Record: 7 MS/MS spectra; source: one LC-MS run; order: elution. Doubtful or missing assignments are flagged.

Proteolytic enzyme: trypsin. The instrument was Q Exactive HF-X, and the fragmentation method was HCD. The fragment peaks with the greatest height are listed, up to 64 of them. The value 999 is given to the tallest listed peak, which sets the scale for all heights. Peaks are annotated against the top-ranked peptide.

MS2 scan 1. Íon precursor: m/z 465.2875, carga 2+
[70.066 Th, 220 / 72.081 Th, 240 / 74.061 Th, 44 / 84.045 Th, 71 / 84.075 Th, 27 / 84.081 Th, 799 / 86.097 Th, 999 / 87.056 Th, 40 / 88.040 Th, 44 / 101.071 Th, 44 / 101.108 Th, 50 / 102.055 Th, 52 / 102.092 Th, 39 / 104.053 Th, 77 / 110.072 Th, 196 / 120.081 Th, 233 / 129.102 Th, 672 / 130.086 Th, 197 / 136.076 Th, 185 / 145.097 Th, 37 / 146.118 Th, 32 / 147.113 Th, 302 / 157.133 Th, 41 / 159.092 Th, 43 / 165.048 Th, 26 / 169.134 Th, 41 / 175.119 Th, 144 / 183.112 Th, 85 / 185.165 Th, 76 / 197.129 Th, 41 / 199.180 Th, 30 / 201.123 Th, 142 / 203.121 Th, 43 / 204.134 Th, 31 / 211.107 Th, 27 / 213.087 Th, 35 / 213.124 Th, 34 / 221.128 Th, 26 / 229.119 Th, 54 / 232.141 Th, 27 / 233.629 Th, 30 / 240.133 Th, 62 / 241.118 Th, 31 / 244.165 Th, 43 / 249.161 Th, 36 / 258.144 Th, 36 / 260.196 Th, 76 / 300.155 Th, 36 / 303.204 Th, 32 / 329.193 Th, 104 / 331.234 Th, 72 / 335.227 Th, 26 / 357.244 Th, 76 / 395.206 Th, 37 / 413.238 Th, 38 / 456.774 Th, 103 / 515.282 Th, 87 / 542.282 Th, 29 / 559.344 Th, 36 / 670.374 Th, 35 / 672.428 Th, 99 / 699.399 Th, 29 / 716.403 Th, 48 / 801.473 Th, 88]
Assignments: 147.113 [y1 +K], 260.196 [y2 +L], 331.234 [y3 +A], 559.344 [y5 +LD], 672.428 [y6 +L], 801.473 [y7 +Q(deam)], 258.144 [b2 +KQ(deam)], 670.374 [b6], 129.102 [y1-H2O], 130.086 [y1-NH3], 240.133 [b2-H2O], 241.118 [b2-NH3], 101.108 [a1], 456.774 [precursor-NH3++], 300.155 [internal LDA], 413.238 [internal LLDA], 84.081 [immonium K-NH3], 86.097 [immonium L/I], 88.040 [immonium D]
Best candidate: KQ(deam)LLDALK
Estimated confidence: medium, 80%
Other candidates: KELLADLK (very low, 20%)
Measured neutral mass: 928.560 Da

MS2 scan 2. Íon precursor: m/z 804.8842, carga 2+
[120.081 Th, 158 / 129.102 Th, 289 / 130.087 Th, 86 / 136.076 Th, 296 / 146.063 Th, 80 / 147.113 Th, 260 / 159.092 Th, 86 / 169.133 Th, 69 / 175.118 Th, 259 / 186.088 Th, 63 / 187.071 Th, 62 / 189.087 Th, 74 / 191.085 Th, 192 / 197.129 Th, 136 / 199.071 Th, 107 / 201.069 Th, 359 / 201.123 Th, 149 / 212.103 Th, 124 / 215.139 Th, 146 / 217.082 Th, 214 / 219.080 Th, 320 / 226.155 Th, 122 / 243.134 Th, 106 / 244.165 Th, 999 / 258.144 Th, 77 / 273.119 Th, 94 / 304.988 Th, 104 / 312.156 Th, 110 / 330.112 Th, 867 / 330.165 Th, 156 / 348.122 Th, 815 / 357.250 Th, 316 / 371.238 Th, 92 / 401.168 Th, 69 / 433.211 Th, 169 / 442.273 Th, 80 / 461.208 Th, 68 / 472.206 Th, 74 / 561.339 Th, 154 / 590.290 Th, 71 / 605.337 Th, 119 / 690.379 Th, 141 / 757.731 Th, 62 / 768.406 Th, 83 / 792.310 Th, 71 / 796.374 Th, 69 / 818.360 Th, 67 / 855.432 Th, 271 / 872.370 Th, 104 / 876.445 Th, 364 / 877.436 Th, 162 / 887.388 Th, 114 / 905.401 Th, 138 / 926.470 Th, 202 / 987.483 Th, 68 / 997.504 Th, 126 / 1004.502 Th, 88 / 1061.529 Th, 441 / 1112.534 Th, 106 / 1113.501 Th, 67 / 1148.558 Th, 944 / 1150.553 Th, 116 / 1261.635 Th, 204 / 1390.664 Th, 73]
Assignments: 147.113 [y1 +K], 244.165 [y2 +P], 357.250 [y3 +L], 561.339 [y5 +GF], 690.379 [y6 +E], 876.445 [y8 +GE], 1004.502 [y9 +Q], 1061.529 [y10 +G], 1148.558 [y11 +S], 1261.635 [y12 +I], 219.080 [b2 +MS], 348.122 [b3 +E], 461.208 [b4 +I], 129.102 [y1-H2O], 130.087 [y1-NH3], 226.155 [y2-H2O], 987.483 [y9-NH3], 201.069 [b2-H2O], 330.112 [b3-H2O], 191.085 [a2], 433.211 [a4], 796.374 [precursor-NH3++], 186.088 [internal GQ], 187.071 [internal GE], 189.087 [internal SE-CO], 199.071 [internal SE-H2O], 201.123 [internal IS], 215.139 [internal EI-CO], 217.082 [internal SE], 243.134 [internal EI], 258.144 [internal ISG], 273.119 [internal SGQ], 312.156 [internal SEI-H2O], 330.165 [internal SEI], 120.081 [immonium F]
Best candidate: MSEISGQGEEGFLPK
Estimated confidence: high, 99%
PTMs: none | Elemental formula: C69H109N17O25S | Mass error: +2.3 ppm | Measured neutral mass: 1607.754 Da

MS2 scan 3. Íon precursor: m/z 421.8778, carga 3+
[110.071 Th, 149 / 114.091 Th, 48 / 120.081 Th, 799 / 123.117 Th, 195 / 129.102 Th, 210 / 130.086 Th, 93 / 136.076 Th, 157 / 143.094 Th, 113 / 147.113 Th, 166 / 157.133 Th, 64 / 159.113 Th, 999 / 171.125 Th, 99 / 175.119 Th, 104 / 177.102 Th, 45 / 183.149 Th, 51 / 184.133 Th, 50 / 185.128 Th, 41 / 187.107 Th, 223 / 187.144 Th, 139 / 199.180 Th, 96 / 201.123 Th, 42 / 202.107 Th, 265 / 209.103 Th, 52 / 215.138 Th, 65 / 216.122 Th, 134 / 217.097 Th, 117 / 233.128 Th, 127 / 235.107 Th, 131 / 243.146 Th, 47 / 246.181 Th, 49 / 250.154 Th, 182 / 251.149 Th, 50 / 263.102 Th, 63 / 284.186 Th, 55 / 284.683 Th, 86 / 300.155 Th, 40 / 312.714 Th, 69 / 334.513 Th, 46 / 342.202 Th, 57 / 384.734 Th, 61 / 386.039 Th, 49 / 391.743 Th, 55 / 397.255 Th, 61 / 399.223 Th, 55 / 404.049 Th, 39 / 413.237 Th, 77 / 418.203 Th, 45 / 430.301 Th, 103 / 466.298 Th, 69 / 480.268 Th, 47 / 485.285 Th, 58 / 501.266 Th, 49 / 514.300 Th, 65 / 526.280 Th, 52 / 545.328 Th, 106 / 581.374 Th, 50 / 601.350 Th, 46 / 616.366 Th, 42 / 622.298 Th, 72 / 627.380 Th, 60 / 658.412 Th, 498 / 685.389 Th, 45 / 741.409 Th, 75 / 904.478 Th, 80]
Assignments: 147.113 [y1 +K], 397.255 [y3 +HI], 581.374 [y5 +AI], 741.409 [y6 +C(cam)], 904.478 [y7 +Y], 501.266 [y8++ +P], 334.513 [y8+++], 263.102 [b2 +FD], 129.102 [y1-H2O], 130.086 [y1-NH3], 235.107 [a2], 110.071 [immonium H], 120.081 [immonium F], 136.076 [immonium Y]
Best candidate: FDPYC(cam)AIHIK
Estimated confidence: fairly high, 90%
PTMs: carbamidomethylation on C5 | Elemental formula: C59H86N14O15S | Mass error: -0.2 ppm | Measured neutral mass: 1262.612 Da

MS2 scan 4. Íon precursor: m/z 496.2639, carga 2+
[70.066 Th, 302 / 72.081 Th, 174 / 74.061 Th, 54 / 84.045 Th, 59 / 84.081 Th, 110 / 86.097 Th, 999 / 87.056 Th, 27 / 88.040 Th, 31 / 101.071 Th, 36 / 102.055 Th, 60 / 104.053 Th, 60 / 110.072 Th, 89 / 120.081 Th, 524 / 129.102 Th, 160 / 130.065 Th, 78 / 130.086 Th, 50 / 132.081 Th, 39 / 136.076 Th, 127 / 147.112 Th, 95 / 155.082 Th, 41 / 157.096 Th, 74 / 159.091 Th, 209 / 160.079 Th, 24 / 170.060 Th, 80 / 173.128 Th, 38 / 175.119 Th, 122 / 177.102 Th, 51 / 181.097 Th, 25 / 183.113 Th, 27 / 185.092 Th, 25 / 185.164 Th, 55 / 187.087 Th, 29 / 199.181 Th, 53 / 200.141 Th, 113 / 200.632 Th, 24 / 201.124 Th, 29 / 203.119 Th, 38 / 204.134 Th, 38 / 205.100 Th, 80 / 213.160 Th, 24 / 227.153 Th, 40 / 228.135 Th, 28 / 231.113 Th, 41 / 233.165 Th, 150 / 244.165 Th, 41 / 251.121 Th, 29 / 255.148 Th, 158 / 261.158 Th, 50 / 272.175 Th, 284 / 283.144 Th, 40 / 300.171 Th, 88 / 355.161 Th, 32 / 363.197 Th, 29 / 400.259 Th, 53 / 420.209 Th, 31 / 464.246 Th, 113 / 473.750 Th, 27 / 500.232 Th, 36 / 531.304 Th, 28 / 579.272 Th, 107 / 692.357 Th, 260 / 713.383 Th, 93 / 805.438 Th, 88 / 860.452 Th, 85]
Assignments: 175.119 [y1 +R], 579.272 [y5], 692.357 [y6 +L], 805.438 [y7 +L], 300.171 [b2 +WL], 272.175 [a2], 74.061 [immonium T], 86.097 [immonium L/I], 159.091 [immonium W]
Best candidate: WLLD(me)TSSR
Estimated confidence: very low, 20%
Other candidates: WLLDTSSR(me) (very low, 15%)
Measured neutral mass: 990.513 Da

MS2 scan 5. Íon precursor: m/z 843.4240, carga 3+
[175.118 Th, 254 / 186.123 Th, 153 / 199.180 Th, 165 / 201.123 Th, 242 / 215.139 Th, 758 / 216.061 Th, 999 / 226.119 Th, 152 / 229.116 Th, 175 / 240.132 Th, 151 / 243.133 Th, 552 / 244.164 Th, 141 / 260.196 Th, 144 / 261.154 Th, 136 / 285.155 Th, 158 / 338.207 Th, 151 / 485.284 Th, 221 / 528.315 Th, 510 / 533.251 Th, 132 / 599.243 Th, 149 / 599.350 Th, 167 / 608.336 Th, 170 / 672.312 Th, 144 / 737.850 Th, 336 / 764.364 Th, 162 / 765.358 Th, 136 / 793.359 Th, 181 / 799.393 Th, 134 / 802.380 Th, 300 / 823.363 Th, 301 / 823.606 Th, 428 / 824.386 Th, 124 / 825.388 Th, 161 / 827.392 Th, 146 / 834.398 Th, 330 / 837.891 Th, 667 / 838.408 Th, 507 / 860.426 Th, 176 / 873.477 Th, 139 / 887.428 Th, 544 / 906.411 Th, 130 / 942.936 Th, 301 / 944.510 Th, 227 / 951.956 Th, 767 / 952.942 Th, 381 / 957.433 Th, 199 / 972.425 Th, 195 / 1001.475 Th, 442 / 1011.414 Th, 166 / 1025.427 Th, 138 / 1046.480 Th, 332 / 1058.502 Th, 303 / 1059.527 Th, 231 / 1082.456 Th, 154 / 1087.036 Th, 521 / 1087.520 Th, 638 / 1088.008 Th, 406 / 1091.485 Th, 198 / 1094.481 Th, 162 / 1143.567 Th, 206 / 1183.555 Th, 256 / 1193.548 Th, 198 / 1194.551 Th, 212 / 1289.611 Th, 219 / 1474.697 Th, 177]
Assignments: 1059.527 [y9], 1289.611 [y11 +TE], 1474.697 [y13 +GQ], 737.850 [y13++], 802.380 [y14++ +E], 837.891 [y15++ +A], 887.428 [y16++ +V], 951.956 [y17++ +E], 1001.475 [y18++ +V], 1058.502 [y19++ +N], 1087.036 [y20++ +G], 1143.567 [y21++ +L], 243.133 [b2 +EL], 201.123 [y2-NH3], 793.359 [y14-H2O++], 942.936 [y17-H2O++], 338.207 [b3-H2O], 608.336 [b6-H2O], 215.139 [a2], 285.155 [internal LGN]
Best candidate: ELLGNVEVAEGQTEED(me)ALRDQAK
Estimated confidence: very low, 25%
Other candidates: ELLGNVEVAEGQTEEDALRD(me)QAK (very low, 25%); ELLGNVEVAEGQTEE(me)DALRDQAK (very low, 15%); ELLGNVEVAEGQTEEDALR(me)DQAK (very low, 15%)
Measured neutral mass: 2527.250 Da

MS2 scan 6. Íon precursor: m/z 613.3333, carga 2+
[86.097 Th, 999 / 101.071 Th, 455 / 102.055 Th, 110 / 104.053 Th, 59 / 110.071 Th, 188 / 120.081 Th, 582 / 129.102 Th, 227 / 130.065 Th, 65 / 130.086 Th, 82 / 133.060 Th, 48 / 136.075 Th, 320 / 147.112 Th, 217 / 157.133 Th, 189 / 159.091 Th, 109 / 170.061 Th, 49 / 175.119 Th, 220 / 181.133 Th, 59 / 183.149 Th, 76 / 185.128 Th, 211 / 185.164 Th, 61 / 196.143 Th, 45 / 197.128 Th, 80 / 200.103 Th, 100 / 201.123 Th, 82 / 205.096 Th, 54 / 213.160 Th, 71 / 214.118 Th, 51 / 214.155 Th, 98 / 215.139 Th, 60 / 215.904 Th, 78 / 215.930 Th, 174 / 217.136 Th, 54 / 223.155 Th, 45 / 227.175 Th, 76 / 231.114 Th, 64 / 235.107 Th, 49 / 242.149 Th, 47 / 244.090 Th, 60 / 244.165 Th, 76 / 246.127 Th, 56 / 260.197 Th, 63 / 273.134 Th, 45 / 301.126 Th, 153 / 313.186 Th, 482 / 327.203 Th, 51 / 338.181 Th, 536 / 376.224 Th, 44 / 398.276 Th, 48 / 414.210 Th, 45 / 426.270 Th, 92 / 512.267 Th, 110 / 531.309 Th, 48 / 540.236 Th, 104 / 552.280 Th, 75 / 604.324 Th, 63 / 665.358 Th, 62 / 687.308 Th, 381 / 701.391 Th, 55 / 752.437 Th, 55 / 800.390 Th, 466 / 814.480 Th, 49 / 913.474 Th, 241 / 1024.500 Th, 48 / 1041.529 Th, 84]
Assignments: no ion series assigned
Best candidate: unidentified
Measured neutral mass: 1224.652 Da

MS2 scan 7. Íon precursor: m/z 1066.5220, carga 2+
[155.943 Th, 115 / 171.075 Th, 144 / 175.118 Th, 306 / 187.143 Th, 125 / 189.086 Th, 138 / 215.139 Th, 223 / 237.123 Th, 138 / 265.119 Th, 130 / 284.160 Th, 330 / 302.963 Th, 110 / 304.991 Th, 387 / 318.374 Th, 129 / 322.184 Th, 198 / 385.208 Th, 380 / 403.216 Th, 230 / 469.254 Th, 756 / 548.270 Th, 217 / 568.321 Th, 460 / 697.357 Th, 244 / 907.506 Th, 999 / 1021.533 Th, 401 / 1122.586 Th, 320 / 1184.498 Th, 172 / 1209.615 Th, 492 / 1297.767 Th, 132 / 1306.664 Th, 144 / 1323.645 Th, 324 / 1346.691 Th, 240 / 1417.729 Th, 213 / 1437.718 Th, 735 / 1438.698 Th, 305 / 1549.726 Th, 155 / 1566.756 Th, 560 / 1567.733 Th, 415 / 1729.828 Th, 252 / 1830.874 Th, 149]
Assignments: no ion series assigned
Best candidate: unassigned
Measured neutral mass: 2131.029 Da